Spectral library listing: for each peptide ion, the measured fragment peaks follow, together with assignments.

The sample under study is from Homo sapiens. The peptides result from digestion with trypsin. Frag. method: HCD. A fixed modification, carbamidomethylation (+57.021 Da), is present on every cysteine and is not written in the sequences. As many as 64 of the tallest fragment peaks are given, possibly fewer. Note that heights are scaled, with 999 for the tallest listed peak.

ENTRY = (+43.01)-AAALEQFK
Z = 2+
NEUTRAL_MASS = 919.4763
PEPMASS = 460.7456
mz intensity Ion
70.066 67
72.082 119
84.045 46 imm(E-H2O)
84.082 86 imm(K-NH3)
86.097 447 imm(L/I)
87.056 355 a1+
91.058 105
101.072 117 imm(Q)
102.055 39 imm(E)
110.072 31
115.051 999 b1+
115.087 351 internal AA-CO
120.081 169 imm(F)
129.066 31
129.102 185 y1-H2O+
130.086 72 y1-NH3+
136.076 37
141.066 31
143.082 322 internal AA
147.077 31
147.113 151 y1+
149.045 18
155.118 18
157.134 138 internal AL-CO
158.093 101 a2+
167.055 81
169.098 49
175.120 64
185.128 116 internal AL
186.087 745 b2+
200.139 151
204.134 55
214.119 58
228.134 33
229.130 40 a3+
233.165 36
240.097 92
243.134 67 internal LE
248.139 32 internal QF-CO
256.166 28 internal AAL
257.124 242 b3+
258.105 90
261.159 32
276.135 33 internal QF
276.171 39 y2-H2O+
294.181 245 y2+
314.170 30 internal ALE
319.162 41
341.018 30
359.028 465
371.192 97 internal LEQ
385.207 35 internal AALE
404.230 93 y3-H2O+
405.214 157 y3-NH3+
422.240 88 y3+
429.088 92
432.249 24
442.230 34 internal ALEQ
516.245 36
533.273 105 y4-H2O+
551.283 190 y4+
664.367 199 y5+
735.403 188 y6+
806.436 49 y7+
How sure: 0.99

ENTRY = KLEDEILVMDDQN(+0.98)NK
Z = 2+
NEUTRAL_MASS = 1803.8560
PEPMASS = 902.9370
mz intensity Ion
129.102 999 y1-H2O+
130.086 142 y1-NH3+
147.113 286 y1+
175.119 62
197.164 139
209.092 67
213.123 67
214.191 65 a2+
224.175 70 b2-H2O+
226.118 101
229.118 51
242.186 109 b2+
244.128 106 y2-NH3+
245.076 65 internal ED
258.144 115
261.155 867 y2+
276.155 126
341.146 64
353.218 110 b3-H2O+
358.159 155 internal LED
359.118 73 internal DDQ
362.101 51 internal MDD
371.228 145 b3+
374.119 140 internal EDE
376.182 275 y3+
387.187 87
405.197 59
440.249 60
468.245 55 b4-H2O+
469.195 60
471.243 101 internal DEIL
486.227 94 y4-H2O+
486.257 142 b4+
487.207 231
490.159 59 internal MDDQ
504.239 140 y4+
587.302 60 a5+
597.288 94 b5-H2O+
600.283 108
605.185 77
615.297 109 b5+
619.267 142 y5+
699.355 62
700.386 167 a6+
710.369 69 b6-H2O+
728.380 173 b6+
734.293 129 y6+
813.471 63 a7+
841.465 239 b7+
842.403 60
865.333 272 y7+
912.545 50
940.532 177 b8+
964.401 209 y8+
1070.518 146
1077.487 239 y9+
1169.589 92
1190.570 74 y10+
1300.625 80
1301.626 147 b11+
1319.608 80 y11+
1372.705 54
1529.740 68
1544.707 67 b13+
How sure: 0.99

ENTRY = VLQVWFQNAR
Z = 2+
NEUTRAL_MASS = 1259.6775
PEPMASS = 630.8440
mz intensity Ion
114.818 18
120.081 34 imm(F)
142.322 25
147.111 17
154.270 21
155.117 22
159.091 53 imm(W)
163.087 19
175.119 56 y1+
182.129 111
183.112 72
185.165 508 a2+
187.086 33
200.139 75 internal QV-CO
210.124 56
211.108 26
213.159 302 b2+
213.992 36
214.841 23
228.134 52 internal QV
242.150 127 internal LQ
246.153 38 y2+
284.008 182
286.155 41 internal VW
341.218 419 b3+
343.174 35 y3-NH3+
347.551 39
360.198 72 y3+
369.208 42
397.185 59
402.690 45 y6-NH3++
423.282 39
443.744 36
471.238 41
488.255 228 y4+
515.766 152
516.260 43 y8-NH3++
635.324 592 y5+
821.403 999 y6+
920.476 595 y7+
1031.500 52 y8-NH3+
1048.535 146 y8+
How sure: 0.98